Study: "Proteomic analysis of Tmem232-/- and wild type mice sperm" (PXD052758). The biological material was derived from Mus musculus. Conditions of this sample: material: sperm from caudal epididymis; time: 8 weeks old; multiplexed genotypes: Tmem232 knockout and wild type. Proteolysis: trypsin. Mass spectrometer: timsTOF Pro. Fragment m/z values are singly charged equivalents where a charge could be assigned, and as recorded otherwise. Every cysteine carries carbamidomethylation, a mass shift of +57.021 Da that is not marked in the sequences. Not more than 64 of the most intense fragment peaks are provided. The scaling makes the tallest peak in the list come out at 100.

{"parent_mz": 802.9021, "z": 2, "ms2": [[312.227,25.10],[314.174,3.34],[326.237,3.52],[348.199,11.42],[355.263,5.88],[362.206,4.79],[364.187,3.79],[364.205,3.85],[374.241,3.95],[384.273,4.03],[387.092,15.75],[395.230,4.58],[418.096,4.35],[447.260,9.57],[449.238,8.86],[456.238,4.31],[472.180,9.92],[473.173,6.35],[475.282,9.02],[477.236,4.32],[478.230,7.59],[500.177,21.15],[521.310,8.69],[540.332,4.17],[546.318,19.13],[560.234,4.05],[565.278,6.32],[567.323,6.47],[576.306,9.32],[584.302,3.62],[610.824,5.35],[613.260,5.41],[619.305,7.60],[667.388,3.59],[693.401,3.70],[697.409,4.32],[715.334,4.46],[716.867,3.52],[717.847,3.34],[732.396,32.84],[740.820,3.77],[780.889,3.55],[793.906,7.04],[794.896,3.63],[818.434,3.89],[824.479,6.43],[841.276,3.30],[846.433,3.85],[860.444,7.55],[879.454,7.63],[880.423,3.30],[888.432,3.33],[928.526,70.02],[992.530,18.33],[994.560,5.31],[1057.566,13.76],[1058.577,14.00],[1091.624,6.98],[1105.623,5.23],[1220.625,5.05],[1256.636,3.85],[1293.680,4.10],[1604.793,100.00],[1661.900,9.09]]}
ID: CEN[Ammonia-loss]LLLDKDFNIK, moderate
Neutral mass: 1603.790 Da
Fragment annotation: y3 = 374.241, b3 = 387.092, a4 = 472.180, b4 = 500.177, y4 = 521.310, b5 = 613.260, y5-NH3 = 619.305, p-H2O++ = 793.906, y7 = 879.454, y8 = 992.530, y9 = 1105.623, p = 1604.793